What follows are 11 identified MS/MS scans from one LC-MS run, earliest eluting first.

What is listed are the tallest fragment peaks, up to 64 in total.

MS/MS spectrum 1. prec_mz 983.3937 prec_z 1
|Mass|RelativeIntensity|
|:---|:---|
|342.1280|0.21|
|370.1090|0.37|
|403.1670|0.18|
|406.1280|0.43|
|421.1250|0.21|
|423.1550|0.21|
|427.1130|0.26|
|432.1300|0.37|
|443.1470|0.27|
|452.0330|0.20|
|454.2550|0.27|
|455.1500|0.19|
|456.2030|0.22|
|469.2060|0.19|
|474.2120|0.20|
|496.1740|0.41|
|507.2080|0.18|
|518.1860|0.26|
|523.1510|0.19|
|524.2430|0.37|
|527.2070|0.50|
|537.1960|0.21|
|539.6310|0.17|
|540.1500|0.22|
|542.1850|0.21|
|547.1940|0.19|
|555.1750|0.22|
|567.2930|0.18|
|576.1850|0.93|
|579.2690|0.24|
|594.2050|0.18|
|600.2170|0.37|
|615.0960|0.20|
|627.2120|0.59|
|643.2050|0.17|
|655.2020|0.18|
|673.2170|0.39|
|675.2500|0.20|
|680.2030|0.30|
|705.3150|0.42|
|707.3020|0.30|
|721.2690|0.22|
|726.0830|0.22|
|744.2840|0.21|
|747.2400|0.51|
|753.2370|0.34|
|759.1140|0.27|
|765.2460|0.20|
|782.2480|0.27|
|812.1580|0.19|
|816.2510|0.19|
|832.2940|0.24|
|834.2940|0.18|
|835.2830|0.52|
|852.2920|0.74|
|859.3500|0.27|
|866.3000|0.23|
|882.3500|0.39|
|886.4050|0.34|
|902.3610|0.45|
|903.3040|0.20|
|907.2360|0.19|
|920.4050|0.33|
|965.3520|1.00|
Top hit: M(ox)EESTNGSL
Match confidence: 0.99
Molecular formula: C37H62N10O19S
Calculated monoisotopic mass: 982.3913 Da
Mass error: -5.0 ppm
Share of listed intensity explained: 28%
From protein: Signal transducer and activator of transcription 1-alpha/beta (STAT1, P42224)
Peak assignments:
ion	m/z
y7+	707.30
b3+	406.13
b5+	594.21
b7+	765.25
b8+	852.29
y5-NH3+	474.21
b3-CH4SO+	342.13
b5-H2O+	576.19
b7-H2O+	747.24
b8-H2O+	834.29
b8-NH3+	835.28
precursor-H2O+	965.35

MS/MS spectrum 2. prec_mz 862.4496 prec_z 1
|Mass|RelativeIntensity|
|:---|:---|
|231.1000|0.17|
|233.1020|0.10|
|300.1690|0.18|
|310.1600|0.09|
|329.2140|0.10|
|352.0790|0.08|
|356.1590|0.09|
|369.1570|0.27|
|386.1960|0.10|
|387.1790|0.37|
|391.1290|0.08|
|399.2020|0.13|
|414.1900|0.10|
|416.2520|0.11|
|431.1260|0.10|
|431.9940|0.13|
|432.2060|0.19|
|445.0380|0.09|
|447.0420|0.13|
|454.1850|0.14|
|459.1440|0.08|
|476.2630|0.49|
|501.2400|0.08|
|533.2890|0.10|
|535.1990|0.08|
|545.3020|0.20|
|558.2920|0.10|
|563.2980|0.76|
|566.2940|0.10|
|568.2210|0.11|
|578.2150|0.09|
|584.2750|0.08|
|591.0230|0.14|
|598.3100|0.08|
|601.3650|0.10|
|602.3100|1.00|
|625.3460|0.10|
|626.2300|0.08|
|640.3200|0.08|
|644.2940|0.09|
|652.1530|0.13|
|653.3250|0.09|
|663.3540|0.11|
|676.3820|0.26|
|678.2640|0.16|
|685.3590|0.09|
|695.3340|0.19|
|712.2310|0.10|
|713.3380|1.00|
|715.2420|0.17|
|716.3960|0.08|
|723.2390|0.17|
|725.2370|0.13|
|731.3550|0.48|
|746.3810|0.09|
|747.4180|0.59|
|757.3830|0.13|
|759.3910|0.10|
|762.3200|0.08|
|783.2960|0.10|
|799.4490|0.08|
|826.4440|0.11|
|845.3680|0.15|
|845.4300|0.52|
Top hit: DAISKSEL
Match confidence: 0.99
Molecular formula: C36H63N9O15
Calculated monoisotopic mass: 861.4444 Da
Mass error: -2.4 ppm
Share of listed intensity explained: 45%
From protein: Septin-6 (SEPTIN6, Q14141)
Peak assignments:
ion	m/z
y4+	476.26
y5+	563.30
y6+	676.38
y7+	747.42
b4+	387.18
b6+	602.31
b7+	731.36
b7-H2O+	713.34
internal ISK	329.21
internal ISKS	416.25
internal SKSE	432.21

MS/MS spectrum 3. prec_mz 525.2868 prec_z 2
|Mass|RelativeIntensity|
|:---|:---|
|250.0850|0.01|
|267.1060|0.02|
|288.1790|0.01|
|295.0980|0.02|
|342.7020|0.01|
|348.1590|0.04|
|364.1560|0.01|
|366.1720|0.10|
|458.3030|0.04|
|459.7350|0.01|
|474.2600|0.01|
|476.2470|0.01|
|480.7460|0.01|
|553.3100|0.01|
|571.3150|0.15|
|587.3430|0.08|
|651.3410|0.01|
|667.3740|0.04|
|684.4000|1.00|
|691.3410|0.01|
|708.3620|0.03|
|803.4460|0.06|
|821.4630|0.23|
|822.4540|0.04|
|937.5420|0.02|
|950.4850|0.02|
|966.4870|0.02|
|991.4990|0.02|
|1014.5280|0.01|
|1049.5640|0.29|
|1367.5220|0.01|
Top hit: VEHPEVARL
Match confidence: 0.99
Molecular formula: C46H76N14O14
Calculated monoisotopic mass: 1048.5665 Da
Mass error: -7.1 ppm
Share of listed intensity explained: 85%
From protein: Probable ATP-dependent RNA helicase DDX17 (DDX17, Q92841)
Peak assignments:
ion	m/z
y4+	458.30
y5+	587.34
y6+	684.40
y6++	342.70
y7+	821.46
y8+	950.49
b3+	366.17
b6+	691.34
b8++	459.74
y6-NH3+	667.37
y7-H2O+	803.45
b3-H2O+	348.16
precursor+	1049.56
internal EH	267.11
internal EHP	364.16
internal PEVAR	553.31
y7+ M+1	822.45

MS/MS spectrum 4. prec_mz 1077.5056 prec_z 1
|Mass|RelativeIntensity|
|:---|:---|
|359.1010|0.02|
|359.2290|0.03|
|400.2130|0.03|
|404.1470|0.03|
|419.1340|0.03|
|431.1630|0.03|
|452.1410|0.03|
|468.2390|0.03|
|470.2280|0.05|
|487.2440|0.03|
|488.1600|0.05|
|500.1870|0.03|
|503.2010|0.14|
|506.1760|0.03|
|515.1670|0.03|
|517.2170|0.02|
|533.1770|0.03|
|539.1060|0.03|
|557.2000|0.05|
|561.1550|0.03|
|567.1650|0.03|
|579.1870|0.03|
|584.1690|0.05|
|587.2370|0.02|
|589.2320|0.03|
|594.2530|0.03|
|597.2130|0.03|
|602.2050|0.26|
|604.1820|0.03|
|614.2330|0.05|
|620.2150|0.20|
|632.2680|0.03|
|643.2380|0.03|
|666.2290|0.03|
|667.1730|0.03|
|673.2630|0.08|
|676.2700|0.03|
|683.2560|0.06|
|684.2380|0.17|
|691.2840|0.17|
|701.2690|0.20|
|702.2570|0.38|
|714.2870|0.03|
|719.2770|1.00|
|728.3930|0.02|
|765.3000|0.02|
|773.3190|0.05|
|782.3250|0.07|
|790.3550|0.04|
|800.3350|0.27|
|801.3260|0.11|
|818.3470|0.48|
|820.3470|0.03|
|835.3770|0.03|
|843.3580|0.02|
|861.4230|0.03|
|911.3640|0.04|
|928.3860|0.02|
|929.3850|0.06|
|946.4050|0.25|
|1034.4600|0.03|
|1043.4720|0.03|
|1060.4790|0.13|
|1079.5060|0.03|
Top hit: SEDSSNVVQL
Match confidence: 0.99
Molecular formula: C43H72N12O20
Calculated monoisotopic mass: 1076.4986 Da
Mass error: -0.2 ppm
Share of listed intensity explained: 69%
From protein: Integrin beta-7 (ITGB7, P26010)
Peak assignments:
ion	m/z
y3+	359.23
y8+	861.42
b4+	419.13
b5+	506.18
b6+	620.22
b7+	719.28
b8+	818.35
b9+	946.41
y7-H2O+	728.39
b5-H2O+	488.16
b6-H2O+	602.21
b7-H2O+	701.27
b7-NH3+	702.26
b8-H2O+	800.34
b8-NH3+	801.33
b9-H2O+	928.39
b9-NH3+	929.39
a7+	691.28
a8+	790.36
precursor-NH3+	1060.48
internal SNVV	400.21

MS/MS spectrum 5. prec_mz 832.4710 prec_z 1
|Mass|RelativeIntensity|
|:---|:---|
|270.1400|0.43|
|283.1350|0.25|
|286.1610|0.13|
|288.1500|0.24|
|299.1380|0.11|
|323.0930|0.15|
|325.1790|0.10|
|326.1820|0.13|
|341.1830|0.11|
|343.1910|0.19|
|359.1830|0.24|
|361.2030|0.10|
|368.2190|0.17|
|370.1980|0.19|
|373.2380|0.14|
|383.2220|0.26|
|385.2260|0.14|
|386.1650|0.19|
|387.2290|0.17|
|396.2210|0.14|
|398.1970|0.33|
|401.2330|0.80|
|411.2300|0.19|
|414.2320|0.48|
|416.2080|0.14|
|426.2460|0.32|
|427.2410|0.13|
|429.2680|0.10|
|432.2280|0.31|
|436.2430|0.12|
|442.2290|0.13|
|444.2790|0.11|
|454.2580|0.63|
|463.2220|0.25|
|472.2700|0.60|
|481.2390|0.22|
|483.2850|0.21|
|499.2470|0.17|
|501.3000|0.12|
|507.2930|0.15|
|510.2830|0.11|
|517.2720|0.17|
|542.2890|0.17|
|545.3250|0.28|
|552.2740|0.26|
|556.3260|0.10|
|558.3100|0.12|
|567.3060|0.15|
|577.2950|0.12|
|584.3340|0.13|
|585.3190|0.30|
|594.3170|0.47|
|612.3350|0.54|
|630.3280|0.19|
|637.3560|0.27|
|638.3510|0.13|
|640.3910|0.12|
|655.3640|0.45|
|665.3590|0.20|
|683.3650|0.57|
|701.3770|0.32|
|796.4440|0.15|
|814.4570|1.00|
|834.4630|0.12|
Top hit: SSILAGTAL
Match confidence: 0.95
Molecular formula: C36H65N9O13
Calculated monoisotopic mass: 831.4702 Da
Mass error: -7.8 ppm
Share of listed intensity explained: 45%
From protein: L-fucose kinase (FCSK, Q8N0W3)
Peak assignments:
ion	m/z
y4+	361.20
y5+	432.23
y6+	545.33
b3+	288.15
b4+	401.23
b5+	472.27
b7+	630.33
b8+	701.38
y4-H2O+	343.19
y5-H2O+	414.23
y7-H2O+	640.39
b4-H2O+	383.22
b5-H2O+	454.26
b7-H2O+	612.34
b8-H2O+	683.37
a4+	373.24
a5+	444.28
precursor-H2O+	814.46

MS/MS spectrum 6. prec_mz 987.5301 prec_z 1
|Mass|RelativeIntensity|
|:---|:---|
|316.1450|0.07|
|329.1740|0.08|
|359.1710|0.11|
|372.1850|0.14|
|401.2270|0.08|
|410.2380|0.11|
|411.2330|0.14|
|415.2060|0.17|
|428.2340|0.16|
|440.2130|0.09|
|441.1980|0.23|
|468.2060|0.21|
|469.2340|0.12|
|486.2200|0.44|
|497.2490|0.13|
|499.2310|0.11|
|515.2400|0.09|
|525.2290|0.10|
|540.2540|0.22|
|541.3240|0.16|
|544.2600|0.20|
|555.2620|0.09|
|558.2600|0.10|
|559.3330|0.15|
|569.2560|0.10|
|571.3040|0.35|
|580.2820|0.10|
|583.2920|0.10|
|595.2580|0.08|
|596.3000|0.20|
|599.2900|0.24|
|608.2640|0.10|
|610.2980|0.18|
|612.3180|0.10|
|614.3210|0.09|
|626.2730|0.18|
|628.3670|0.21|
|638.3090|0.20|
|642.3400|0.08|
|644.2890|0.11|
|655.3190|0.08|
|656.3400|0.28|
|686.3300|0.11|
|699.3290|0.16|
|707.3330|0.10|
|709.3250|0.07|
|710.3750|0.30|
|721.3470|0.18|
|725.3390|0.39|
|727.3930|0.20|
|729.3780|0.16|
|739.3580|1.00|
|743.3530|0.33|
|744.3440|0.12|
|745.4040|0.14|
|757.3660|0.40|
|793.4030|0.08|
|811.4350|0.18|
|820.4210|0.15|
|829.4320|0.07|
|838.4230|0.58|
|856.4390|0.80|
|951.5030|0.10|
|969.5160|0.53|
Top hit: IEGEGLGTVL
Match confidence: 0.99
Molecular formula: C43H74N10O16
Calculated monoisotopic mass: 986.5284 Da
Mass error: -5.7 ppm
Share of listed intensity explained: 47%
From protein: Fibrocystin-L (PKHD1L1, Q86WI1)
Peak assignments:
ion	m/z
y6+	559.33
y8+	745.40
b5+	486.22
b6+	599.29
b7+	656.34
b8+	757.37
b9+	856.44
y6-H2O+	541.32
y8-H2O+	727.39
b5-H2O+	468.21
b7-H2O+	638.31
b8-H2O+	739.36
b9-H2O+	838.42
a6+	571.30
a8+	729.38
precursor-H2O+	969.52
internal GLGT	329.17

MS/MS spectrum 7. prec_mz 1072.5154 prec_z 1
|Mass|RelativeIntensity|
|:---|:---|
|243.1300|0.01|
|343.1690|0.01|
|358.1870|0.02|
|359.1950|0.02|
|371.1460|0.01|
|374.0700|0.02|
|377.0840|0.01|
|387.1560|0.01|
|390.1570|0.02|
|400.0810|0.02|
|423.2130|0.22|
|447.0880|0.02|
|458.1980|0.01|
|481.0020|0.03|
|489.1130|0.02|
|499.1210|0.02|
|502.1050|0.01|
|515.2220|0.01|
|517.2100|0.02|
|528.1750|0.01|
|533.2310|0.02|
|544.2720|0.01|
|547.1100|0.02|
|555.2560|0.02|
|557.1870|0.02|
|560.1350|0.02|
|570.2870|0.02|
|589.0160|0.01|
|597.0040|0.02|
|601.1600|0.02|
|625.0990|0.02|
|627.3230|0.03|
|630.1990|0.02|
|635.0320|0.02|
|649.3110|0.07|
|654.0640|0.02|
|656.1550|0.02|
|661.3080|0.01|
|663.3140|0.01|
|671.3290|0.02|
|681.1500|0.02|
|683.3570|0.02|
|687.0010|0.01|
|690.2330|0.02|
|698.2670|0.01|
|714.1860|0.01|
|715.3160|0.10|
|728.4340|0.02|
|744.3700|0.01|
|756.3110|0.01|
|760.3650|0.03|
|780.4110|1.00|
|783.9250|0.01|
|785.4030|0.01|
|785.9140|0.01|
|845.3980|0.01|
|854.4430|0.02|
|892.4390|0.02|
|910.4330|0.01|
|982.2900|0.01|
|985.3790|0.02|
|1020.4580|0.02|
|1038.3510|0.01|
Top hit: YEPPLDPEL
Match confidence: 0.90
Molecular formula: C50H73N9O17
Calculated monoisotopic mass: 1071.5124 Da
Mass error: -4.0 ppm
Share of listed intensity explained: 62%
From protein: PHD finger protein 10 (PHF10, Q8WUB8)
Peak assignments:
ion	m/z
y3+	358.19
y6+	683.36
y7+	780.41
b3+	390.16
b6+	715.32
y2-H2O+	243.13
internal PPLD	423.21
internal PPLDPE	649.31

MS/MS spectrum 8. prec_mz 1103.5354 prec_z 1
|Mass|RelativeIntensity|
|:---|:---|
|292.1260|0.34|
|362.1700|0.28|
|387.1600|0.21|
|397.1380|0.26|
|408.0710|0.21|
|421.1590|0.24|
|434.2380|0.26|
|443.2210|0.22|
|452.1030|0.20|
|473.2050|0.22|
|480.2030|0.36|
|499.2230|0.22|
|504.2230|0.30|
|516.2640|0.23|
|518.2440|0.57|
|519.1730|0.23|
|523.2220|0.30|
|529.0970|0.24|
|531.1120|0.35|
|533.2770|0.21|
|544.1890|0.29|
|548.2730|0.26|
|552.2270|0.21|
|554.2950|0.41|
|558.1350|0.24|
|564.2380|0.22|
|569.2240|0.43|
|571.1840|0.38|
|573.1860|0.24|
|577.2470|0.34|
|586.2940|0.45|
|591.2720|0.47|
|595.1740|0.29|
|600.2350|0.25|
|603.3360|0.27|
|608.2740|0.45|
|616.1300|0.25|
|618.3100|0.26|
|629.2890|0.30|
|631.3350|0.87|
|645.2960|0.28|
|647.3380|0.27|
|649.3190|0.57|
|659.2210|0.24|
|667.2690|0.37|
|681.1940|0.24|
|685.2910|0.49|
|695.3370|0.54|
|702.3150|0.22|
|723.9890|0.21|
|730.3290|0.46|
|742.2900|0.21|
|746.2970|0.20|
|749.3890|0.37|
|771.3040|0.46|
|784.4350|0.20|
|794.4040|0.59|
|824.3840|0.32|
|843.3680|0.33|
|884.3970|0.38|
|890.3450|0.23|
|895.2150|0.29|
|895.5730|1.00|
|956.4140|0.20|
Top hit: FVDVGLYQY
Match confidence: 0.98
Molecular formula: C54H74N10O15
Calculated monoisotopic mass: 1102.5335 Da
Mass error: -4.9 ppm
Share of listed intensity explained: 17%
From protein: Fibrocystin-L (PKHD1L1, Q86WI1)
Peak assignments:
ion	m/z
y3+	473.21
y4+	586.29
b3+	362.17
b5+	518.24
b6+	631.34
b7+	794.40
y2-H2O+	292.13
b4-H2O+	443.22

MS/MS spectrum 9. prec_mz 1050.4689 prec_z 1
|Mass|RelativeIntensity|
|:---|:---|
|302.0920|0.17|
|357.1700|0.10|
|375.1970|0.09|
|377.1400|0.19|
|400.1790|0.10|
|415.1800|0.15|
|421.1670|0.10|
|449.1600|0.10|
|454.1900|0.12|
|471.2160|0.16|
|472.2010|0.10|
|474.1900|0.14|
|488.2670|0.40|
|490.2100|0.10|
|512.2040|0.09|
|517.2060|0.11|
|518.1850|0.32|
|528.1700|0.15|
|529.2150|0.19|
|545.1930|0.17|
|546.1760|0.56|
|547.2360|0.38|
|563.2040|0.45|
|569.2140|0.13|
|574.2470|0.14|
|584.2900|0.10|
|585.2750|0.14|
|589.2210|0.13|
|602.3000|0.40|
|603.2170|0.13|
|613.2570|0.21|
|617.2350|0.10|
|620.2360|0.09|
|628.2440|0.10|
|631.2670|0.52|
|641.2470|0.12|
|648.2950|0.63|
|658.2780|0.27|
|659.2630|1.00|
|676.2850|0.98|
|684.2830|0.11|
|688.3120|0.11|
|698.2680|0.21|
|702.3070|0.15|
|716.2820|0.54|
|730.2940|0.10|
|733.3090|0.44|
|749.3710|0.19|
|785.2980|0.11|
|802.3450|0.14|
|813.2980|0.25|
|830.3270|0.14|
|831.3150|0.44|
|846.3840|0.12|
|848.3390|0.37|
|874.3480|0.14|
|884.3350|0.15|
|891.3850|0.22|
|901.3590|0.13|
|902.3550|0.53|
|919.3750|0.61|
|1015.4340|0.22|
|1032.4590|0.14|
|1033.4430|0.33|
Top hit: GEDFNLGDAL
Match confidence: 0.99
Molecular formula: C45H67N11O18
Calculated monoisotopic mass: 1049.4666 Da
Mass error: -4.7 ppm
Share of listed intensity explained: 65%
From protein: Keratin, type I cytoskeletal 18 (KRT18, P05783)
Peak assignments:
ion	m/z
y4+	375.20
y5+	488.27
y6+	602.30
y7+	749.37
b3+	302.09
b4+	449.16
b5+	563.20
b6+	676.29
b7+	733.31
b8+	848.34
b9+	919.38
y4-H2O+	357.17
y6-H2O+	584.29
y6-NH3+	585.28
y8-H2O+	846.38
b5-H2O+	545.19
b5-NH3+	546.18
b6-H2O+	658.28
b6-NH3+	659.26
b7-NH3+	716.28
b8-H2O+	830.33
b8-NH3+	831.32
b9-H2O+	901.36
b9-NH3+	902.36
a4+	421.17
a6+	648.30
a9+	891.39
precursor-H2O+	1032.46
precursor-NH3+	1033.44
internal DFN	377.14
internal NLGD	400.18

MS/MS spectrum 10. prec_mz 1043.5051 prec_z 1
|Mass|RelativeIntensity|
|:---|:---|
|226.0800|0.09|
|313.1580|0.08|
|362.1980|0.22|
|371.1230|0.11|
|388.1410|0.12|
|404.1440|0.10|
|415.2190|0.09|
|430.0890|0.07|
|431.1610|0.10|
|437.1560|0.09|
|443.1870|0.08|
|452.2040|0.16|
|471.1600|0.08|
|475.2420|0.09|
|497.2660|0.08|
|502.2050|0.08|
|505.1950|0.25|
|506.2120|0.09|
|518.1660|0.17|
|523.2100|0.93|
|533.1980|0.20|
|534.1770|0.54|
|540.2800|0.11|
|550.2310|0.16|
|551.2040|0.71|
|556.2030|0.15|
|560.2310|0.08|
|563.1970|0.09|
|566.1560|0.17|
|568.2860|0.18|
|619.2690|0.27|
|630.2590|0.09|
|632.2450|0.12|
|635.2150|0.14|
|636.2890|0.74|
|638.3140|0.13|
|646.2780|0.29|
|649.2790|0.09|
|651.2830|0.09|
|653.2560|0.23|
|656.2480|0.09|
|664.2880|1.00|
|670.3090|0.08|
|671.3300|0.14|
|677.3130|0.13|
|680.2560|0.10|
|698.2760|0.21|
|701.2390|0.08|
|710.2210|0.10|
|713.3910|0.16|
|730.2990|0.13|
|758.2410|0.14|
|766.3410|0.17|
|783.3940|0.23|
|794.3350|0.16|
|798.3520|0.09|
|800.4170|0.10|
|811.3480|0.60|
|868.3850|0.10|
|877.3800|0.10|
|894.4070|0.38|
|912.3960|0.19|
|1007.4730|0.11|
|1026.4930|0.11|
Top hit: NESGYIFTL
Match confidence: 0.99
Molecular formula: C48H70N10O16
Calculated monoisotopic mass: 1042.4971 Da
Mass error: +0.7 ppm
Share of listed intensity explained: 54%
From protein: Transmembrane protein 131 (TMEM131, Q92545)
Peak assignments:
ion	m/z
y6+	713.39
y7+	800.42
b4+	388.14
b5+	551.20
b6+	664.29
b7+	811.35
b8+	912.40
y3-H2O+	362.20
b4-NH3+	371.12
b5-H2O+	533.20
b5-NH3+	534.18
b6-H2O+	646.28
b7-NH3+	794.34
b8-H2O+	894.41
a5+	523.21
a6+	636.29
precursor-NH3+	1026.49
internal ESGY	437.16

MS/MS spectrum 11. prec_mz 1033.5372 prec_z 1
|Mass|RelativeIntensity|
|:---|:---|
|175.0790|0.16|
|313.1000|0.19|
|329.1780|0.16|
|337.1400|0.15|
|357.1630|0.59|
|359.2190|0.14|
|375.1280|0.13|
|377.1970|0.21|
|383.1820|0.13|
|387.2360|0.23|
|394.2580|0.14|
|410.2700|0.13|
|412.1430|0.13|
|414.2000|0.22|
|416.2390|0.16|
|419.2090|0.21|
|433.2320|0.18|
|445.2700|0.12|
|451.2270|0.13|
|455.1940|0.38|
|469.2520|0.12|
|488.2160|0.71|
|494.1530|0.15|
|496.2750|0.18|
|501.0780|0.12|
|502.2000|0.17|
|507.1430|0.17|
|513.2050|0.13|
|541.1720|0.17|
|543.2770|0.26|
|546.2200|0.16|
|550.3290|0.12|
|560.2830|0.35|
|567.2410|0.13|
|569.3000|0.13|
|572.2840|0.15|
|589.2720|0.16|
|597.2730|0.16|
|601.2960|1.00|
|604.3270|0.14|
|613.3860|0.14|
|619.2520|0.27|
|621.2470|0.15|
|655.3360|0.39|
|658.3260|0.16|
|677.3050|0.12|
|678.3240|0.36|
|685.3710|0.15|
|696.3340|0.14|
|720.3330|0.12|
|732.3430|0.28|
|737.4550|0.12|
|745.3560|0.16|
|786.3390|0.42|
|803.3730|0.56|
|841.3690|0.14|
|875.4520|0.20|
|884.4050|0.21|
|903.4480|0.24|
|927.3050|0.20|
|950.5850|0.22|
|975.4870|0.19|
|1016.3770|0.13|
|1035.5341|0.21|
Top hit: NELMLMAVL
Match confidence: 0.99
Molecular formula: C45H80N10O13S2
Calculated monoisotopic mass: 1032.5348 Da
Mass error: -4.7 ppm
Share of listed intensity explained: 30%
From protein: Coatomer subunit zeta-1 (COPZ1, P61923)
Peak assignments:
ion	m/z
y4+	433.23
b3+	357.16
b4+	488.22
b5+	601.30
b6+	732.34
b7+	803.37
b7-NH3+	786.34
b8-H2O+	884.41
a3+	329.18

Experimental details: The material is from Homo sapiens. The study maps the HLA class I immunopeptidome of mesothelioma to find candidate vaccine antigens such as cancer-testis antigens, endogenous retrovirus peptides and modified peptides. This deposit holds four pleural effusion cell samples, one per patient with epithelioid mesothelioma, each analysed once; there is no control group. Sample details: material: pleural effusion cells; clinical group: epithelioid malignant pleural mesothelioma; extract: HLA class I peptides (W6/32 immunoprecipitation). The peptides were analyzed without enzymatic digestion. These spectra were measured on Bruker Daltonics timsTOF series.